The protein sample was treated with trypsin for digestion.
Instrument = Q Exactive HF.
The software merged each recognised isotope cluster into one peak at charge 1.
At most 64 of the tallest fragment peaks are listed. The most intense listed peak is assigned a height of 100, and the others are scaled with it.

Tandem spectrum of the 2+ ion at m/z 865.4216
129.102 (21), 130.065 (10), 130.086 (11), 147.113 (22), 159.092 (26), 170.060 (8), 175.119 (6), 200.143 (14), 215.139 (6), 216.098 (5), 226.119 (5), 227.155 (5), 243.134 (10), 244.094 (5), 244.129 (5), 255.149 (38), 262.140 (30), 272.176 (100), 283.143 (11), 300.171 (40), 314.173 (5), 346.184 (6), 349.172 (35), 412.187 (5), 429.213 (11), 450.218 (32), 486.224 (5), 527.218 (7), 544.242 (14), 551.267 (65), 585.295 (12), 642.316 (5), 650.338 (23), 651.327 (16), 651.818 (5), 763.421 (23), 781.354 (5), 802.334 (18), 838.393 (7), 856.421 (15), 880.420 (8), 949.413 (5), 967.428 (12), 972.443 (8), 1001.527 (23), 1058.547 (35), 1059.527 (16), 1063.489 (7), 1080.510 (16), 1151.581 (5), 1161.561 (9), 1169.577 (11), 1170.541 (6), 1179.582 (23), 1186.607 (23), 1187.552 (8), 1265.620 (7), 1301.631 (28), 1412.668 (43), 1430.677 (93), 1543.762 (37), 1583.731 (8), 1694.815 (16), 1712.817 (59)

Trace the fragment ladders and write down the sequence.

The uncharged mass of the precursor at m/z 865.4216 (2+) is 1728.829 Da.

y ladder, starting at 19.018 for water plus a proton, read from the C-terminus:
y1 147.113: +128.095 = K
y2 262.140: +115.027 = D
y3 349.172: +87.032 = S
y4 450.218: +101.046 = T
y5 551.267: +101.049 = T
y6 650.338: +99.071 = V
y7 763.421: +113.083 = L/I
y9 1001.527: +238.106 = a gap that fits H + T (order open)
y10 1058.547: +57.020 = G
y11 1186.607: +128.060 = Q
y12 1301.631: +115.024 = D
y13 1430.677: +129.046 = E
y14 1543.762: +113.085 = L/I
From the final y ion to the whole peptide (MH+): 186.07 = W

Start at 1.007 (a proton) and follow the b series from the N-terminus:
b2 300.171: +299.164 = a gap that fits L/I + W (order open)
b3 429.213: +129.042 = E
b4 544.242: +115.029 = D
b ion 967.428: +423.186 = an open gap
b ion 1080.510: +113.082 = L/I
b ion 1179.582: +99.072 = V
b ion 1583.731: +404.149 = an open gap
Last b ion to MH+ minus water: 128.09 = K

Together the steps give WLEDQG[238.106 Da]LVTTSDK, with each open stretch written as its mass. Read L as L or I.

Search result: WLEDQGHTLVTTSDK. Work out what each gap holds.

- HT: calculated 238.107, observed 238.106
Its calculated mass is 1728.832 Da, and the precursor gives 1728.829.

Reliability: very high, 99%
Fragment annotation:
147.113,y1+
262.140,y2+
349.172,y3+
450.218,y4+
551.267,y5+
650.338,y6+
763.421,y7+
1001.527,y9+
1058.547,y10+
1186.607,y11+
1301.631,y12+
651.327,y12++
1430.677,y13+
1543.762,y14+
300.171,b2+
429.213,b3+
544.242,b4+
967.428,b8+
1080.510,b9+
1179.582,b10+
1583.731,b14+
129.102,y1-H2O+
130.086,y1-NH3+
244.129,y2-H2O+
1169.577,y11-NH3+
585.295,y11-NH3++
642.316,y12-H2O++
1412.668,y13-H2O+
949.413,b8-H2O+
1063.489,b9-NH3+
1161.561,b10-H2O+
272.176,a2+
1151.581,a10+
856.421,precursor-H2O++
215.139,TL internal
216.098,DQ-CO internal
243.134,LE internal
244.094,DQ internal
159.092,immonium W